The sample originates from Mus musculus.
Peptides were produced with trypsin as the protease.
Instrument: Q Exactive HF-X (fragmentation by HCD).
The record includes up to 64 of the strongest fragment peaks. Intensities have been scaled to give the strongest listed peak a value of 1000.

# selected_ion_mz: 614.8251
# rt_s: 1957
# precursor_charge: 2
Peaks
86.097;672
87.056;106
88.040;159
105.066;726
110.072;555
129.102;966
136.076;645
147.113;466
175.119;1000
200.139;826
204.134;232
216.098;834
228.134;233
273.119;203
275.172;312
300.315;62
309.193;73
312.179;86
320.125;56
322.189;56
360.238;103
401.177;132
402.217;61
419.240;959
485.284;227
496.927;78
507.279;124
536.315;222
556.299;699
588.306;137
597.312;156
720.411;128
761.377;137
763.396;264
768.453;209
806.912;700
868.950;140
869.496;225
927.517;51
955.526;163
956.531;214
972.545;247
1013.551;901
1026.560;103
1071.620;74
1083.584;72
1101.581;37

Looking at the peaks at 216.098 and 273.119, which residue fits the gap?
Gap 57.021: glycine (G), residue mass 57.021.

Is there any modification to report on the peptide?
No, none to report.

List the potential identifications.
{"SQGSTLVHPFR": "99%"}

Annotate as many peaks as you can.
y1 175.119
y3 419.240
y9 1013.551
b2 216.098
y4 556.299
Imm-L/I 86.097
Imm-H 110.072
y7 869.496
y8 956.531
y6 768.453
b3 273.119
y9++ 507.279
y3-NH3 402.217
y2 322.189
Probable co-eluting peptide: SAVEAERLVAGK, charge 2, m/z 615.35; its peaks: y1 147.113, y2 204.134, y3 275.172, b9 955.526, y9 972.545, b10 1026.560, y10 1071.620, b11 1083.584